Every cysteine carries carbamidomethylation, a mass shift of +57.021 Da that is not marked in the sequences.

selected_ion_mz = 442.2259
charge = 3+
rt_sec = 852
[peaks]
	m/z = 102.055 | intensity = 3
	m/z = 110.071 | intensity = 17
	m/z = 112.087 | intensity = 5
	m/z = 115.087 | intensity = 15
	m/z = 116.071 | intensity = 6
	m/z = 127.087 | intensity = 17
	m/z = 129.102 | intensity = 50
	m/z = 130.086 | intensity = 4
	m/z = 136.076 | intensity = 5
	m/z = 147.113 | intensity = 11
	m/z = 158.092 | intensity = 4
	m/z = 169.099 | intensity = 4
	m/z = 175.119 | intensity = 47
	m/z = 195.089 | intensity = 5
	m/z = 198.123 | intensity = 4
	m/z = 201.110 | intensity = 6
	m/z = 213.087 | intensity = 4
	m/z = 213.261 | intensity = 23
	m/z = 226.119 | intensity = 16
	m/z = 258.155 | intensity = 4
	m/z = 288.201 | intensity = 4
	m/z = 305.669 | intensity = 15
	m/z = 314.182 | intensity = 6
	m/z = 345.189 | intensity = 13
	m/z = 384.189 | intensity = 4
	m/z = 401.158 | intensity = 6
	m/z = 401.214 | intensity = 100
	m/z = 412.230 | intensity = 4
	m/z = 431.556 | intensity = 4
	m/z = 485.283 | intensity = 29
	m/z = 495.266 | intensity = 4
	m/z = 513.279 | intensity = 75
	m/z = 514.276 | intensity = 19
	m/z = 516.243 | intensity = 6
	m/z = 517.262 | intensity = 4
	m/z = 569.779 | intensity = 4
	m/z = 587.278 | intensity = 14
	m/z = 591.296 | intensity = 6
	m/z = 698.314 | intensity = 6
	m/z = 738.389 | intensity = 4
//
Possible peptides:
1. TSRPAPQADPER 99%
Mods: none; Formula: C54H89N19O20; Calculated monoisotopic mass: 1323.6531 Da; Precursor mass error: +2.1 ppm; Share of listed intensity explained: 64%; Backbone bonds with an ion: 7 of 11; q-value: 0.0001; Species: Dreissena polymorpha; Order not fixed by the main ion series: T1-R3, P4-A5, P10-E11
Fragment annotation:
* 102.055 = E immonium
* 112.087 = R-NH3 immonium
* 158.092 = y1-NH3
* 169.099 = int. PA
* 175.119 = y1
* 198.123 = int. PQ-CO
* 201.110 = y3++
* 213.087 = int. DP
* 226.119 = int. PQ
* 305.669 = b6++
* 345.189 = b3
* 384.189 = y3-NH3
* 401.214 = y3
* 412.230 = int. SRPA
* 485.283 = a5
* 495.266 = b5-H2O
* 513.279 = b5
* 516.243 = y4
* 587.278 = y5
* 698.314 = y6-NH3
* 738.389 = b7

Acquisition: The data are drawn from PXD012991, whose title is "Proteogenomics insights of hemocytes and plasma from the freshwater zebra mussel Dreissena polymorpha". The sample originates from Dreissena polymorpha. The protease here was trypsin. The mass spectrometer used for acquisition was Q Exactive.